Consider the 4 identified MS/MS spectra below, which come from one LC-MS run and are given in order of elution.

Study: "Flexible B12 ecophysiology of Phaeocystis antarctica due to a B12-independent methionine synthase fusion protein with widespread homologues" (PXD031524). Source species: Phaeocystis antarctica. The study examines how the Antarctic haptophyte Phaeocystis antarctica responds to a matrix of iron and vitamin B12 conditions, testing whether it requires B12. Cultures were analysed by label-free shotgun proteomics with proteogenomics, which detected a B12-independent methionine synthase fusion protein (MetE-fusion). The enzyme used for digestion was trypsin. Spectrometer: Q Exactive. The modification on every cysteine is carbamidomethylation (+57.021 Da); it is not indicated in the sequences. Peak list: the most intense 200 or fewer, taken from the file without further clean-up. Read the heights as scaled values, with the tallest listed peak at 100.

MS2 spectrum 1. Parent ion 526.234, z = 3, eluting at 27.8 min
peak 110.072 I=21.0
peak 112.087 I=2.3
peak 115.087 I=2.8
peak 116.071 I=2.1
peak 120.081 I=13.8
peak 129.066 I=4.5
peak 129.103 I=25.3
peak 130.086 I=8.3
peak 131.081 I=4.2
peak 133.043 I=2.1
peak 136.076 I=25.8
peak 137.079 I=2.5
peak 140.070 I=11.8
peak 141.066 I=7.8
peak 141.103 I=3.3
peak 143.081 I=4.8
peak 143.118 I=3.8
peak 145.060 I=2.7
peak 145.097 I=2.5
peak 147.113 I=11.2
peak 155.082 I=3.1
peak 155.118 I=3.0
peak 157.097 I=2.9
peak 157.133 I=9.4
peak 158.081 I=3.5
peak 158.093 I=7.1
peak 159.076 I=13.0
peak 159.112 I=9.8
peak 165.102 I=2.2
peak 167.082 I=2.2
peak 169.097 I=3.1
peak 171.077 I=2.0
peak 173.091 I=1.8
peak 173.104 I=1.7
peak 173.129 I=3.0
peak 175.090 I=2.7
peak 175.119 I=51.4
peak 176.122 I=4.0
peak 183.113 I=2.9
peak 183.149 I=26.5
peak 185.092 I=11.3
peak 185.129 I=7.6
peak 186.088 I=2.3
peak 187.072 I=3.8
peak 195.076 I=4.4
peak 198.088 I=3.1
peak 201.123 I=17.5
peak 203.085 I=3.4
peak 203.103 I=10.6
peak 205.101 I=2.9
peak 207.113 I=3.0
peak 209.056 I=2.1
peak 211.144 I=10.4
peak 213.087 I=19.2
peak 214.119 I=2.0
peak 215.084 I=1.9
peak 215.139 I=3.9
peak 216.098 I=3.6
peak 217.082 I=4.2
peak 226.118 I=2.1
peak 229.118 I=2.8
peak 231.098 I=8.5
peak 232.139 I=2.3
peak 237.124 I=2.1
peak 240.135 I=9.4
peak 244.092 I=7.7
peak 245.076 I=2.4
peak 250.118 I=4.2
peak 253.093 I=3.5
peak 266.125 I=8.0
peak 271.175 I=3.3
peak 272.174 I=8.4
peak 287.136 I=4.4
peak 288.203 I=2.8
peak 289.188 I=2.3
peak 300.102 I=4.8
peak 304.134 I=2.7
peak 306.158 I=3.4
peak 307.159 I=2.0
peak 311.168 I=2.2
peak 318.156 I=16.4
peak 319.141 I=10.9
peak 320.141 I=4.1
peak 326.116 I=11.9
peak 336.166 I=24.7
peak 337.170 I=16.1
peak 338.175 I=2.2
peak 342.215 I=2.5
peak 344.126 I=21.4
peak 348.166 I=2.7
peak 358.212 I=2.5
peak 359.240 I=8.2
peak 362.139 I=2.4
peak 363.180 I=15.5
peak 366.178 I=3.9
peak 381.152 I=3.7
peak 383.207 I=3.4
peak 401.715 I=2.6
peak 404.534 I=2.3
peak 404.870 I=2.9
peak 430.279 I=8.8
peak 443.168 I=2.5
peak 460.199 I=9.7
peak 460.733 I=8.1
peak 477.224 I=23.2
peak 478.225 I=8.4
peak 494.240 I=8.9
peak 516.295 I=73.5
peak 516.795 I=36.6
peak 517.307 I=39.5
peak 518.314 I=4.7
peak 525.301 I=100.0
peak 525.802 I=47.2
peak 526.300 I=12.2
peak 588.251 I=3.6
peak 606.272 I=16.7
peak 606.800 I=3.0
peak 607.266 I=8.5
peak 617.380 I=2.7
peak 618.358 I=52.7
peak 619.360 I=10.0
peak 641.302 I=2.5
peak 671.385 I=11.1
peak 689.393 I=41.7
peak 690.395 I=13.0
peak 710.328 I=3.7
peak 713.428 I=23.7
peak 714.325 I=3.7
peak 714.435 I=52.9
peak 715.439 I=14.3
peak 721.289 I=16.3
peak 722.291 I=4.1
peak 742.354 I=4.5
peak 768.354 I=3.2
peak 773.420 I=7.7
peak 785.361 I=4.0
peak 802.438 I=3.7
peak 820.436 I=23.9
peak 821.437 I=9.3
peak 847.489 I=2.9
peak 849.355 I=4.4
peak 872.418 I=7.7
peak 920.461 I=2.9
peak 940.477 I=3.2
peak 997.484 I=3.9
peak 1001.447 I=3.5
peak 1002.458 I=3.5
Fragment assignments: 175.12 -> y1 +R, 306.16 -> y2 +M, 363.18 -> y3 +G, 477.22 -> y4 +N, 606.27 -> y5 +E, 721.29 -> y6 +D, 849.36 -> y8 +GA, 229.12 -> b2 +LD, 366.18 -> b3 +H, 494.24 -> b4 +Q, 641.30 -> b5 +F, 785.36 -> b7 +SG, 158.09 -> y1-NH3, 460.20 -> y4-NH3, 588.25 -> y5-H2O, 348.17 -> b3-H2O, 710.33 -> b6-H2O, 201.12 -> a2, 198.09 -> SGA-H2O internal, 216.10 -> SGA internal, 244.09 -> GAD internal, 381.15 -> DHQ internal, 110.07 -> H immonium, 112.09 -> R-NH3 immonium, 120.08 -> F immonium, 176.12 -> y1 M+1, 478.23 -> y4 M+1, 722.29 -> y6 M+1
Assignment: LDHQFSGADENGMR
Posterior probability: 0.99
Alternatives: none in contention
Bonds covered: 12 of 13; Order not fixed by the main ion series: L1-D2

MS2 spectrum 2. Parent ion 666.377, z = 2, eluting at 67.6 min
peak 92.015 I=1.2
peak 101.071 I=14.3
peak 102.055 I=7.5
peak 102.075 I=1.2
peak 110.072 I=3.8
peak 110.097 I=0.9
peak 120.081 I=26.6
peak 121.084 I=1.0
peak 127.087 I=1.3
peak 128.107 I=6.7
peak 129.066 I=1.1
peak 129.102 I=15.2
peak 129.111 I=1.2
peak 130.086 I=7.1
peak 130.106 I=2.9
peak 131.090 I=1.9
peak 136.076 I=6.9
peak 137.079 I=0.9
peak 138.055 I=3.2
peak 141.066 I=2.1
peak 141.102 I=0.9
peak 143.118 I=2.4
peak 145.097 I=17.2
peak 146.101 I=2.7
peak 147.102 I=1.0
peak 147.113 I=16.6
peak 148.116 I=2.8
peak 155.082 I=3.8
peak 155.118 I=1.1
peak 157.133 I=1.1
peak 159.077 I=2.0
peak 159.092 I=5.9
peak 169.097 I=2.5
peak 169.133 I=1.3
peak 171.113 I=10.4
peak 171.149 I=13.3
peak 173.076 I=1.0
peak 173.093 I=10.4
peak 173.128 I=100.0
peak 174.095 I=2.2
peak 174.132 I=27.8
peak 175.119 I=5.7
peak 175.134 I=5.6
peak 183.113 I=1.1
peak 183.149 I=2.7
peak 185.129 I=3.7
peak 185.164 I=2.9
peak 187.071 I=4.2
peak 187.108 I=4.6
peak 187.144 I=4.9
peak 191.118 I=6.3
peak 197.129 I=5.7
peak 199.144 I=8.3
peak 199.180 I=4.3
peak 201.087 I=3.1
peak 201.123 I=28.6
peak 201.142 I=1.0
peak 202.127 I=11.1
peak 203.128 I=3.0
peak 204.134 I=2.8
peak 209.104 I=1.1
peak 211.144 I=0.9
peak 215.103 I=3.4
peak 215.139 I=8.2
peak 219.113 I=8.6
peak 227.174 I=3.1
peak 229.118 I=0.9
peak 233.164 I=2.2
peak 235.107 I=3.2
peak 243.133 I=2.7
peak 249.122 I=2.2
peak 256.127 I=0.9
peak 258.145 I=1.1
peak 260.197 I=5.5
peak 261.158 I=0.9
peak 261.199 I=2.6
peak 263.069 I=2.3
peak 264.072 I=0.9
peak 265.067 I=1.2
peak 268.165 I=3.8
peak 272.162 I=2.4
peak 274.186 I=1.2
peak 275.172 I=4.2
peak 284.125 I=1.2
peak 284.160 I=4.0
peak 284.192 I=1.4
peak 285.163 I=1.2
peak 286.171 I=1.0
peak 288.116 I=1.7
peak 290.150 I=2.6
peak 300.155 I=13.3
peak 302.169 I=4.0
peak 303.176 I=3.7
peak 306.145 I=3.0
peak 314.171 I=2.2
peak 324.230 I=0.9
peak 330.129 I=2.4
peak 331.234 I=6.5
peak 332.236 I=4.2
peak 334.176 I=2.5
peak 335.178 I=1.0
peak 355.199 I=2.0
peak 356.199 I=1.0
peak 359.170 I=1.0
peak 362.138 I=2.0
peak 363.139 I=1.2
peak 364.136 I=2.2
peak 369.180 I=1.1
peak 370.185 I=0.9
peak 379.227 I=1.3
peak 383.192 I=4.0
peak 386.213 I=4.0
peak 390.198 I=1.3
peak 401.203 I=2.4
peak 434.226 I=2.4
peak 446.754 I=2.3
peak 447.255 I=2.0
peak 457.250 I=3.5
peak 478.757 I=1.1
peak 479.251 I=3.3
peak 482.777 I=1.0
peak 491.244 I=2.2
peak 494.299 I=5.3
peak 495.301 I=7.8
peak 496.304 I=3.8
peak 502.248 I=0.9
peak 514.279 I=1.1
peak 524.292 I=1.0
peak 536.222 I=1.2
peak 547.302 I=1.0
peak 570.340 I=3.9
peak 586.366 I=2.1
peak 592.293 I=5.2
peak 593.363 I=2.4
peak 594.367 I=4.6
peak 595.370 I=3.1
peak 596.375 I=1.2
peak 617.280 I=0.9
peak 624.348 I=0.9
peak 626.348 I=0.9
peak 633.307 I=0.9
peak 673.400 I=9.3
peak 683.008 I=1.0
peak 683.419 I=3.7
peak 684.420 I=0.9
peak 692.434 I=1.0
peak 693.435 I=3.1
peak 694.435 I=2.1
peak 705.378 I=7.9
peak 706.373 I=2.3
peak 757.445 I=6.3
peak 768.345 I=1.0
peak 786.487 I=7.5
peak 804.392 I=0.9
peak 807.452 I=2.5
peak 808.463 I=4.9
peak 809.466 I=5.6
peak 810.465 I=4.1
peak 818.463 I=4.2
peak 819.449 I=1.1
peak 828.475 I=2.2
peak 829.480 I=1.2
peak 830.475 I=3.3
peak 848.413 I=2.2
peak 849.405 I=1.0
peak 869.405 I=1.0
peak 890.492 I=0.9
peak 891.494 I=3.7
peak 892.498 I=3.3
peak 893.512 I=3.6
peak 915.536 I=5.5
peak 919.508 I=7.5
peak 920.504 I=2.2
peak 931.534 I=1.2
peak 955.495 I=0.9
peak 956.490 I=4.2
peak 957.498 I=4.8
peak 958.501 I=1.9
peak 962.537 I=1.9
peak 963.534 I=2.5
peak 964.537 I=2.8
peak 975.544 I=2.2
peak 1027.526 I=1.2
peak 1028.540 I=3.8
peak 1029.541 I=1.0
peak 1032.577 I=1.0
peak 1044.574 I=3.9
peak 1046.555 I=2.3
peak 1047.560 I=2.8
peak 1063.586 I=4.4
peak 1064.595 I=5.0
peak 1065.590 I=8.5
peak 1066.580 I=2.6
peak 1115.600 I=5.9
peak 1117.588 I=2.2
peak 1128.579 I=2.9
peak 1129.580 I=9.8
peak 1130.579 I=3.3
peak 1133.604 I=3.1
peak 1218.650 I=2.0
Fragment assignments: 147.11 -> y1 +K, 275.17 -> y3 +AG, 390.20 -> y4 +D, 491.24 -> y5 +T, 592.29 -> y6 +T, 705.38 -> y7 +L, 818.46 -> y8 +I, 919.51 -> y9 +T, 1218.65 -> y12 +GEL, 171.11 -> b2 +LG, 300.16 -> b3 +E, 129.10 -> y1-H2O, 130.09 -> y1-NH3, 187.11 -> y2-NH3, 258.15 -> y3-NH3, 143.12 -> a2, 272.16 -> a3, 102.06 -> E immonium, 130.11 -> y1-H2O M+1, 131.09 -> y1-NH3 M+1, 148.12 -> y1 M+1, 920.50 -> y9 M+1
Assignment: LGELTILTTDAGK
Posterior probability: 0.90
Alternatives: none in contention
Bonds covered: 11 of 12; Order not fixed by the main ion series: A11-G12
Likely interfering peptide: FAAEEISAQVLR [z=2] - 175.12 -> y1, 219.11 -> b2, 290.15 -> b3, 586.37 -> y5, 673.40 -> y6, 786.49 -> y7, 1044.57 -> y9, 1115.60 -> y10

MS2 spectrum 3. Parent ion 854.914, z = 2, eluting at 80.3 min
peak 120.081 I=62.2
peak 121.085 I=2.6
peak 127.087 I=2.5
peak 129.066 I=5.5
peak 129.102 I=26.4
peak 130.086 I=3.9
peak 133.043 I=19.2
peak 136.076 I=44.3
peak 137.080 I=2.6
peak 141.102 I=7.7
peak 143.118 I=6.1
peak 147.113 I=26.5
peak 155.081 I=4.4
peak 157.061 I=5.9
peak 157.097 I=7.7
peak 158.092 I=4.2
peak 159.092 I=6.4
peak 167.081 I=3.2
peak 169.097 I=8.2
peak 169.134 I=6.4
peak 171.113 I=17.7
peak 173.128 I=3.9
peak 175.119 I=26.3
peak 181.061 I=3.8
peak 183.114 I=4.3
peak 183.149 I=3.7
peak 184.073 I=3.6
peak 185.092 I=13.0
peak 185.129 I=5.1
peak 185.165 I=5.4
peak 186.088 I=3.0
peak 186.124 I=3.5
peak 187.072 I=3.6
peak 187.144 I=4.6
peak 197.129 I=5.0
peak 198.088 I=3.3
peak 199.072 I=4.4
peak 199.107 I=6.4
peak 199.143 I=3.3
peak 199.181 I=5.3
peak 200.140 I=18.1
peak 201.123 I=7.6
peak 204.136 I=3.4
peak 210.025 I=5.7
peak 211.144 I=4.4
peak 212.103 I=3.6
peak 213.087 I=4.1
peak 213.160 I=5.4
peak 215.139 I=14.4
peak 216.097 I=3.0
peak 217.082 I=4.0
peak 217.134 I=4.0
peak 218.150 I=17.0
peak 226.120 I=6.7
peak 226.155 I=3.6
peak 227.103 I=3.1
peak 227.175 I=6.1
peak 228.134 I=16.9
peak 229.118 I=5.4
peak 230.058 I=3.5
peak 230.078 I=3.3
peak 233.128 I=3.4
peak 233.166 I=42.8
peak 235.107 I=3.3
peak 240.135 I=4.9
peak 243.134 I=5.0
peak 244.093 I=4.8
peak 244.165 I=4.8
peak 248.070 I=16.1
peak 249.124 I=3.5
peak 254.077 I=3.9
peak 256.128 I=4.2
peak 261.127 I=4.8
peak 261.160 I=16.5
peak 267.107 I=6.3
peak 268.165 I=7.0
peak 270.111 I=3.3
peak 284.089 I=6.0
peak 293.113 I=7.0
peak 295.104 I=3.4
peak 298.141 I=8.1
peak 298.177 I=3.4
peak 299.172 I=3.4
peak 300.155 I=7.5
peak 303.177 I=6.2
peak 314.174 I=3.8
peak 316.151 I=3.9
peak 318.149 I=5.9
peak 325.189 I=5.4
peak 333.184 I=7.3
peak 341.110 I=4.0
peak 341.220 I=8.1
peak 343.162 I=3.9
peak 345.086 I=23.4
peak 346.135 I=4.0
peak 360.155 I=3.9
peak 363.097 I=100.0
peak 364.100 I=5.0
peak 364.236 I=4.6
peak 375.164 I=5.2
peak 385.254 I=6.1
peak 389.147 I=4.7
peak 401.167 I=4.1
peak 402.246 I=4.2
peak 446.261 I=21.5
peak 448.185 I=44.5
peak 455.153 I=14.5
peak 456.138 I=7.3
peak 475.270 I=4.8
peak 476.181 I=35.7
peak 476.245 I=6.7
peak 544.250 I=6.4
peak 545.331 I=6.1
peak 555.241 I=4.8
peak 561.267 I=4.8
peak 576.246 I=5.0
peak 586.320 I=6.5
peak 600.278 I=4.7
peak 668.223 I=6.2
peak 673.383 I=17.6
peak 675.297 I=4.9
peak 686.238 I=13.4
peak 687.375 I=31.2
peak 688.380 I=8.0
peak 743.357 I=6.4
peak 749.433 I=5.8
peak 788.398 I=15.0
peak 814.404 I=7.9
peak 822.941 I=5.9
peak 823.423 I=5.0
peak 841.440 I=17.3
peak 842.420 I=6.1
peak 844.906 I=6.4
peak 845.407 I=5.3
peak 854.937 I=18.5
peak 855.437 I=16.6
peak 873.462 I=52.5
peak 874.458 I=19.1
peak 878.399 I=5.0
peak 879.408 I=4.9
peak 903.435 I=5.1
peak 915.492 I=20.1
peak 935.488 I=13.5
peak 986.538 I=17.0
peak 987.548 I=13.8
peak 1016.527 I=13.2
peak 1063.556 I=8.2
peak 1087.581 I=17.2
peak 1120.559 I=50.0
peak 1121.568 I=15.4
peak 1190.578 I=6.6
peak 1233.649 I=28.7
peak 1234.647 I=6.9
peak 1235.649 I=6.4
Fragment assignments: 147.11 -> y1 +K, 218.15 -> y2 +A, 446.26 -> y4 +LD, 545.33 -> y5 +V, 673.38 -> y7 +GA, 935.49 -> y9 +FD, 1120.56 -> y12 +GGA, 1233.65 -> y13 +I, 248.07 -> b2 +CS, 363.10 -> b3 +D, 476.18 -> b4 +I, 129.10 -> y1-H2O, 130.09 -> y1-NH3, 200.14 -> y2-H2O, 201.12 -> y2-NH3, 316.15 -> y3-NH3, 230.06 -> b2-H2O, 345.09 -> b3-H2O, 133.04 -> a1, 448.19 -> a4, 186.09 -> GGA internal, 228.13 -> IGG internal, 244.09 -> DGA internal, 299.17 -> IGGA internal, 300.16 -> LDA internal, 341.22 -> IIGG internal, 343.16 -> DGAV internal, 120.08 -> F immonium, 121.09 -> F immonium M+1, 364.10 -> b3 M+1, 1121.57 -> y12 M+1, 1234.65 -> y13 M+1, 1235.65 -> y13 M+2
Assignment: CSDIIGGAFDGAVLDAK
Posterior probability: 0.99
Alternatives: none in contention
Bonds covered: 10 of 16; Order not fixed by the main ion series: C1-S2, G6-A8, F9-D10, G11-A12, L14-D15

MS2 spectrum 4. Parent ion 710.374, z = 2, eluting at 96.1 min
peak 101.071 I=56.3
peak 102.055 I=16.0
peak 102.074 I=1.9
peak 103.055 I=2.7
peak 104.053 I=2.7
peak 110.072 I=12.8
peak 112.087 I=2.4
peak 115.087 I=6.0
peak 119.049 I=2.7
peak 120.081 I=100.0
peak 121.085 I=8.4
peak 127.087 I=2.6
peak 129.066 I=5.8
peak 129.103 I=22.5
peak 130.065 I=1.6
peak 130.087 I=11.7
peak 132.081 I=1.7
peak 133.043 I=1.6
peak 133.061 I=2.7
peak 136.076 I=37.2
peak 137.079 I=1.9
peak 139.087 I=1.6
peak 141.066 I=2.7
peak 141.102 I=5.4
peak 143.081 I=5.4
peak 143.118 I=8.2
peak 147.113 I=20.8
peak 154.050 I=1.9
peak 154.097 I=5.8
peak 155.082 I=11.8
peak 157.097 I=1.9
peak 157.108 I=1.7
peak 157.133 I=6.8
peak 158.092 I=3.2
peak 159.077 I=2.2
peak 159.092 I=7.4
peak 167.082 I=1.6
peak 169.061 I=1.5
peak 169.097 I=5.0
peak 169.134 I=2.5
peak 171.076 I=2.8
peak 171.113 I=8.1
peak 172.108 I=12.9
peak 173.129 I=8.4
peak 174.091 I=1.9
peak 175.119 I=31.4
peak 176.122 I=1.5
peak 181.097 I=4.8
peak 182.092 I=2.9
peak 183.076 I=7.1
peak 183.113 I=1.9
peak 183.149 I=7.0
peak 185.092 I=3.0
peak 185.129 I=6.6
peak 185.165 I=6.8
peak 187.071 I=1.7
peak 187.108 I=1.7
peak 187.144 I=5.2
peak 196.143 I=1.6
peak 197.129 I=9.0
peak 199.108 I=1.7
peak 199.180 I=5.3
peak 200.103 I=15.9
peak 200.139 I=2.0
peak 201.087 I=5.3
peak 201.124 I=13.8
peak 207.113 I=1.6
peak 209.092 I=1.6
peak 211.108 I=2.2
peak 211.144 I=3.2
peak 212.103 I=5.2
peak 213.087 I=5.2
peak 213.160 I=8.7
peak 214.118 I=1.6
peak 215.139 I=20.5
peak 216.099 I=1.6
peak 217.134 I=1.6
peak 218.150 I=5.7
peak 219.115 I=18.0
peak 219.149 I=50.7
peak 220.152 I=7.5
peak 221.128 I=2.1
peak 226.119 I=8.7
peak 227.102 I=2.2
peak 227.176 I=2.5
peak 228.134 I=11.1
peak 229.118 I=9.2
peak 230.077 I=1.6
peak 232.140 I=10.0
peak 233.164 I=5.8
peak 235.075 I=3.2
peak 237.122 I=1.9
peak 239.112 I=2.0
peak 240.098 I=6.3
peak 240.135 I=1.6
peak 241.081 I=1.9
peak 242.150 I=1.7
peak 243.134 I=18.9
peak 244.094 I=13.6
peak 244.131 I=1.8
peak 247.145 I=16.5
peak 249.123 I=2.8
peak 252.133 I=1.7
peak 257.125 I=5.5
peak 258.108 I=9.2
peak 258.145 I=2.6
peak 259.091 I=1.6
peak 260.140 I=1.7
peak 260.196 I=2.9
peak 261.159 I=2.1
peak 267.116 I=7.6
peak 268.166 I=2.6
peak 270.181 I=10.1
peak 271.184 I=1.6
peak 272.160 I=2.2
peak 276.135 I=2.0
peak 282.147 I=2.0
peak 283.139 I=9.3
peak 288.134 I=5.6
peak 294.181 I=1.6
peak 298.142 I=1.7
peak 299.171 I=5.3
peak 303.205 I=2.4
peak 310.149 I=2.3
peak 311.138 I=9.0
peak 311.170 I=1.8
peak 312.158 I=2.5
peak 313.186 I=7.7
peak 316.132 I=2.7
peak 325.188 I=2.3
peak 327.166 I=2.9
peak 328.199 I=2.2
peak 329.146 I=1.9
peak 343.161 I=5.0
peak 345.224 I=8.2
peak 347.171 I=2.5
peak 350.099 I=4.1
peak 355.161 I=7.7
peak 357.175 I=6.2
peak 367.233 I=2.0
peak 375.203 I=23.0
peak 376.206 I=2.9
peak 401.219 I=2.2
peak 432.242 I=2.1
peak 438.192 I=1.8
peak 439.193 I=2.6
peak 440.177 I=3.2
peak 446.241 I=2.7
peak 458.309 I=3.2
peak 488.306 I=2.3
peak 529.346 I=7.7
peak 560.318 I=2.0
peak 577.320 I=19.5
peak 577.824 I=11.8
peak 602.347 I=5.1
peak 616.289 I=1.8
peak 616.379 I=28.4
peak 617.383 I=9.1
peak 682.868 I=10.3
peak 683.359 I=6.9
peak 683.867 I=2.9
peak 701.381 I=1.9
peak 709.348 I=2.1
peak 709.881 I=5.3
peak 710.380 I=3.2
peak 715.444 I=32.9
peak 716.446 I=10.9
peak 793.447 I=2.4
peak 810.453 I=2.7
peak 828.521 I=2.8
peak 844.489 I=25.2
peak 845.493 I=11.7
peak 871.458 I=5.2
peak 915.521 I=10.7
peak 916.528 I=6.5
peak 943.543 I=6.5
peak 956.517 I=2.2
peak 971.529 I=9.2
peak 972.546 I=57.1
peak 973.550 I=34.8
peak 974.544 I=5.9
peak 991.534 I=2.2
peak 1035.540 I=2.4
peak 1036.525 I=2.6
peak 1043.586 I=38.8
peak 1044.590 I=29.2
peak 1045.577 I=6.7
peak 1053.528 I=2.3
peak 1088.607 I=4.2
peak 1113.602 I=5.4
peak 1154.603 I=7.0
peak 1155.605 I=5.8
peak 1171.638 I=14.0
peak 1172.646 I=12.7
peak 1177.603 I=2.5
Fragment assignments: 147.11 -> y1 +K, 260.20 -> y2 +L, 488.31 -> y4 +DL, 602.35 -> y5 +N, 828.52 -> y7 +IL, 943.54 -> y8 +D, 1177.60 -> y10 +SM(+15.99), 243.13 -> b2 +LE, 129.10 -> y1-H2O, 130.09 -> y1-NH3, 312.16 -> b3-H2O, 215.14 -> a2, 102.06 -> E immonium, 104.05 -> M immonium
Assignment: LESM(+15.99)DILNDLLK
Posterior probability: 0.90
Alternatives: none in contention
Bonds covered: 7 of 11; Order not fixed by the main ion series: L1-E2, S3-M4, D9-L10